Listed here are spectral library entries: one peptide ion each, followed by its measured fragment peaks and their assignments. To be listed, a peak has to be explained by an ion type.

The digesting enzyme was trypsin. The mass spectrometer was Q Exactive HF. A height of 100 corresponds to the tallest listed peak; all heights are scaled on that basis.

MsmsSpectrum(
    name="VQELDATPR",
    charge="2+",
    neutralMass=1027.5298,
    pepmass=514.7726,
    peaks={
    158.092: (20.67, "y1-NH3"),
    175.119: (79.58, "y1"),
    211.105: (25.76, "b2-NH3"),
    228.134: (51.73, "b2"),
    255.145: (58.37, "y2-NH3"),
    272.171: (37.92, "y2"),
    357.177: (14.35, "b3"),
    373.218: (10.92, "y3"),
    426.245: (15.40, "y4-H2O"),
    444.256: (100.00, "y4"),
    456.227: (11.82, "y8-H2O++"),
    559.281: (45.58, "y5"),
    672.370: (41.34, "y6"),
    783.394: (15.57, "y7-H2O"),
    801.409: (90.53, "y7"),
    912.440: (21.22, "y8-NH3")
}
)
Certainty: 99%

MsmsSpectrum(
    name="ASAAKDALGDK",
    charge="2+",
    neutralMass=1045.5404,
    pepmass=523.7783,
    peaks={
    129.102: (100.00, "y1-H2O"),
    130.087: (26.20, "y1-NH3"),
    131.081: (22.83, "a2"),
    141.066: (7.10, "b2-H2O"),
    147.112: (36.84, "y1"),
    159.077: (21.61, "b2"),
    200.139: (7.64, "internal AK"),
    212.103: (30.59, "b3-H2O"),
    230.113: (9.94, "b3"),
    244.130: (6.82, "y2-H2O"),
    262.139: (10.32, "y2"),
    273.155: (4.01, "a4"),
    283.141: (8.26, "b4-H2O"),
    301.152: (7.44, "b4"),
    319.161: (16.82, "y3"),
    432.247: (14.21, "y4"),
    503.280: (17.42, "y5"),
    544.272: (7.56, "b6"),
    600.297: (9.49, "y6-H2O"),
    618.308: (29.08, "y6"),
    728.391: (4.59, "b8"),
    746.402: (18.29, "y7"),
    817.438: (18.54, "y8"),
    888.476: (11.61, "y9")
}
)
Certainty: 99%